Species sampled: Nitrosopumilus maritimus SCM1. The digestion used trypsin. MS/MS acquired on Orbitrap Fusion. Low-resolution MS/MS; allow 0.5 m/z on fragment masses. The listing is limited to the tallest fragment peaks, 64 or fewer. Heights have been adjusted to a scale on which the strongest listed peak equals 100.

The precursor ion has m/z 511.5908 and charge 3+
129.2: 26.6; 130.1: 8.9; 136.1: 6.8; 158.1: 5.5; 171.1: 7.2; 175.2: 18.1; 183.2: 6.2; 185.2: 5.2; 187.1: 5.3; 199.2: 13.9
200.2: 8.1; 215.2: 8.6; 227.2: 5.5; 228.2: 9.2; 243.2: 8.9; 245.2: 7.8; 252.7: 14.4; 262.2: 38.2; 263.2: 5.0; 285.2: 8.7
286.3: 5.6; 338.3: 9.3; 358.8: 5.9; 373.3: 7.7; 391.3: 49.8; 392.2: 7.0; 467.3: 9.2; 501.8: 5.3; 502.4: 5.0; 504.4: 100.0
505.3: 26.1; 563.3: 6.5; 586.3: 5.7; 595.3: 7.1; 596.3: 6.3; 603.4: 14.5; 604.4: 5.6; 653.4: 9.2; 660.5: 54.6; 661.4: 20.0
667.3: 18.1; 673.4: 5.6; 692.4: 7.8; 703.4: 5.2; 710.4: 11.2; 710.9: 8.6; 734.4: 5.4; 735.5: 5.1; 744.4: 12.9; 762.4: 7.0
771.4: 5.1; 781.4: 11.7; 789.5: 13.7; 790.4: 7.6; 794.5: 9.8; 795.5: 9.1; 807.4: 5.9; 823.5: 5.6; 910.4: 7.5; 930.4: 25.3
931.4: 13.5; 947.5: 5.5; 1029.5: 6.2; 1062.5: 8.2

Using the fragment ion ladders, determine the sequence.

The precursor sits at m/z 511.5908 with charge 3+, so the neutral mass is 1531.751 Da.

y ladder as read from the C-terminus, with water plus a proton (19.018) as the base:
y1 175.2: +156.2 = R
y2 262.2: +87.0 = S
y3 391.3: +129.1 = E
y4 504.4: +113.1 = L/I
y5 603.4: +99.0 = V
y6 660.5: +57.1 = G
y7 789.5: +129.0 = E
y9 947.5: +158.0 = a gap that may be A + S, or G + T (this step gives no order)
y10 1062.5: +115.0 = D
MH+ exceeds the last y ion by 470.3, corresponding to a gap, left open

b ions: N-terminus first, starting mass one proton (1.007):
b2 228.2: +227.2 = a gap that may be A + R, or K/Q + V, or L/I + N (this step gives no order)
b 586.3: +358.1 = a gap, left open
b 673.4: +87.1 = S
b 744.4: +71.0 = A
b 930.4: +186.0 = a gap that may be W, or A + D, or E + G, or S + V (this step gives no order)
b 1029.5: +99.1 = V

Between the cleavages of b 228.2 and y 1062.5, by the precursor mass: 243.1 = a gap that may be D + K/Q, or E + N, or G + W, or R + S (this step gives no order)

Result: [227.2 Da][243.1 Da]DSAEGVLESR, incomplete where a mass is shown. L stands for leucine or isoleucine, which have the same mass.

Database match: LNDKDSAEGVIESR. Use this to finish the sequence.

The gap of 227.2 is LN, calculated 227.127.
The gap of 243.1 is DK, calculated 243.122.
Whole peptide: calculated 1531.748 Da, measured 1531.751.

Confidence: very high, 99%
Interpreted peaks:
mz,ion
504.4,y4
660.5,y6
391.3,y3
262.2,y2
505.3,y4+i
930.4,b9
661.4,y6+i
175.2,y1
603.4,y5
252.7,y4^2
789.5,y7
931.4,b9+i
744.4,b7
710.4,y13^2
653.4,y12^2
228.2,b2
1062.5,y10
245.2,y2-17
790.4,y7+i
392.2,y3+i
1029.5,b10
586.3,b5
604.4,y5+i
673.4,b6
947.5,y9
158.1,y1-17
771.4,y7-18